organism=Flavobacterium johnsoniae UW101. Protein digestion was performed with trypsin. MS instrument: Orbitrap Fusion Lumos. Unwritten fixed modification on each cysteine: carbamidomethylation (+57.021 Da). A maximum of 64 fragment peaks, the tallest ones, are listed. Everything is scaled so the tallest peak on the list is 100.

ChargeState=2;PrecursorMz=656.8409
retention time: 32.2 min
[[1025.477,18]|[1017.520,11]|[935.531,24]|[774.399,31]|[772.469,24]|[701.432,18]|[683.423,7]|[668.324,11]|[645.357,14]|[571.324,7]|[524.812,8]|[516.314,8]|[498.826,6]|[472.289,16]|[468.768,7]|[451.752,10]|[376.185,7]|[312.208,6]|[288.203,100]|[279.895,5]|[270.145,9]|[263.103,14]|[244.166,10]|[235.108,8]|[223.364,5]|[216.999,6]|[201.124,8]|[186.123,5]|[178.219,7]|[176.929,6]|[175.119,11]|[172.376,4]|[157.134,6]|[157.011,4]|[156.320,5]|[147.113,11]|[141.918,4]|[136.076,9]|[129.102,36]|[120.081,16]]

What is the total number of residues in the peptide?
Residues: 11.

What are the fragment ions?
175.119,y1
270.145,b5++
288.203,y2
451.752,y7++
516.314,y4
645.357,y5
668.324,b6
774.399,y6
1017.520,y8
1025.477,b9

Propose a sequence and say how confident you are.
1) (-17.03)-QLADKEEIDIR	99%
Apparently also in the isolation window: FDIYATKPLSR/2 at m/z 655.86, with b2 263.103, b3 376.185, y4 472.289, y6 701.432, y7 772.469, y8 935.531